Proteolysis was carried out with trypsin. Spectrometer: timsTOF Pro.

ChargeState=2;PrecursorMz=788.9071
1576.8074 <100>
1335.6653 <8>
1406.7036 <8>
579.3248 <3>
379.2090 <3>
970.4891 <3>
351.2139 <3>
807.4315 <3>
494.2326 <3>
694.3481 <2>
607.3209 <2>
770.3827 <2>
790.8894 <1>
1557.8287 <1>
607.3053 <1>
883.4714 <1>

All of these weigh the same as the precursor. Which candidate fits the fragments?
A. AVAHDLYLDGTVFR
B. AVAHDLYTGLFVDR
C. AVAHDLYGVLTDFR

A, i.e. AVAHDLYLDGTVFR.

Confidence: very high, 99%
Assignments: a4 = 351.2139, b4 = 379.2090, b5 = 494.2326, y5 = 579.3248, b6 = 607.3209, y6 = 694.3481, b7 = 770.3827, y7 = 807.4315, b8 = 883.4714, y8 = 970.4891, y11 = 1335.6653, y12 = 1406.7036, prec = 1576.8074